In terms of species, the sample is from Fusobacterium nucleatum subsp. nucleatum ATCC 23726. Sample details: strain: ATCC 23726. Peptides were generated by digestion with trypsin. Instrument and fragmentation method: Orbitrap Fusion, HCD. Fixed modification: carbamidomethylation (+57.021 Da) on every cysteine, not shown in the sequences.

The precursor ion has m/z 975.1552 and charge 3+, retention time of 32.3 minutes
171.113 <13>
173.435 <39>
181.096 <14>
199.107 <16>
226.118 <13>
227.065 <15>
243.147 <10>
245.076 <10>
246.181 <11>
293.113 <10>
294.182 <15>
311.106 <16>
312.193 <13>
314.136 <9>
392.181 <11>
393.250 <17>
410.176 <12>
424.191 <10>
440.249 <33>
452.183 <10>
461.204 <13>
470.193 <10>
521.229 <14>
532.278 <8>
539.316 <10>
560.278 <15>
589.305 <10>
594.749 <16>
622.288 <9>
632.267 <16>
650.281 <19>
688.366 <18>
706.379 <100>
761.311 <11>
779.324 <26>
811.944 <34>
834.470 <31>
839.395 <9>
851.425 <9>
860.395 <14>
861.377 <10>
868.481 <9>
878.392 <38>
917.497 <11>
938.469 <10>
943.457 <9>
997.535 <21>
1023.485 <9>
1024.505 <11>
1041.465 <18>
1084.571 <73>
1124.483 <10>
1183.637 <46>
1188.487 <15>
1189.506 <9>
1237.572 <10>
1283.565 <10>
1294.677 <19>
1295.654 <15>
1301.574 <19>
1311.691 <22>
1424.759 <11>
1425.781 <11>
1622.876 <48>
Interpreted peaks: 171.113 = int PT-28 | 181.096 = int PT-18 | 199.107 = int PT | 227.065 = b2-18 | 243.147 = int NK | 245.076 = b2 | 246.181 = y2 | 293.113 = int YE | 294.182 = int LPT-18 | 311.106 = int YM[Oxidation] | 312.193 = int LPT | 314.136 = int PTD | 392.181 = int YEV | 393.250 = y3 | 410.176 = int VYM[Oxidation] | 424.191 = int YM[Oxidation]L | 440.249 = int PTLQ | 461.204 = int PTDF | 470.193 = b4-17 | 521.229 = b8(2+) | 539.316 = int PTLQV | 594.749 = b9(2+) | 632.267 = b5-18 | 650.281 = b5 | 688.366 = y6-18 | 706.379 = y6 | 761.311 = b6-18 | 779.324 = b6 | 811.944 = y14(2+) | 834.470 = y7 | 861.377 = b7-17 | 868.481 = y15(2+) | 878.392 = b7 | 997.535 = y8 | 1041.465 = b8 | 1084.571 = y9 | 1124.483 = b9-64 | 1183.637 = y10 | 1188.487 = b9 | 1237.572 = b10-64 | 1283.565 = b10-18 | 1294.677 = y11-17 | 1301.574 = b10 | 1311.691 = y11 | 1424.759 = y12 | 1622.876 = y14
Plausible peptides:
1. [Acetyl]-DSNKYEVYM[Oxidation]LPTLQVSYKPTDFVK: probable
Modifications: acetylation on the N-terminus and oxidation on M9
Explained intensity: 81%
Bonds covered: 16 of 23
Observed mass: 2922.444 Da
Stretches of unproven order: D1-S2, N3-Y5, P11-T12, P19-D21, V23-K24